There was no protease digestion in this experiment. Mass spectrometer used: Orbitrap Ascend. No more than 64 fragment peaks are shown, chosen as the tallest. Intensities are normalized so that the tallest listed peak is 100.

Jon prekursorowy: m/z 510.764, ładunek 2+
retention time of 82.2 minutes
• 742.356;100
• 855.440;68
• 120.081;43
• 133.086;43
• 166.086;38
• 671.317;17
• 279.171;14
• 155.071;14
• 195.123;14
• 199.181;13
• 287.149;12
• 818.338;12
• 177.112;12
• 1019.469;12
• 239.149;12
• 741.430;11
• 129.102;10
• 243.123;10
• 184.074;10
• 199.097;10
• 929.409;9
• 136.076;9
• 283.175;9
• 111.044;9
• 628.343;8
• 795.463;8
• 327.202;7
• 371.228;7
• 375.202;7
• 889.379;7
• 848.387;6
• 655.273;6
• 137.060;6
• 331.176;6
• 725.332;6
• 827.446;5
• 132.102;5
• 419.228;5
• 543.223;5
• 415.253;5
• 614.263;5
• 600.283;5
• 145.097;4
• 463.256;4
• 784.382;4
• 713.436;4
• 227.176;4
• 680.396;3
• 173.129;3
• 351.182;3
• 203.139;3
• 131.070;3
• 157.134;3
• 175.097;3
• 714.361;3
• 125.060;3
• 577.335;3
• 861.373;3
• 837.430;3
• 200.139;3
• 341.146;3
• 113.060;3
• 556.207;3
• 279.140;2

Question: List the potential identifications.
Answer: {"KPDQMAALF": 0.99}

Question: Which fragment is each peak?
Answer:
- 166.086: y1
- 279.171: y2
- 600.283: b5
- 671.317: b6
- 742.356: b7
- 855.440: b8
- 725.332: b7-NH3
- 837.430: b8-H2O
- 714.361: a7
- 827.446: a8
- 341.146: internal-PDQ
- 543.223: internal-PDQMA
- 614.263: internal-PDQMAA
- 120.081: imm F

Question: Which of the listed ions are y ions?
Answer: y1 and y2.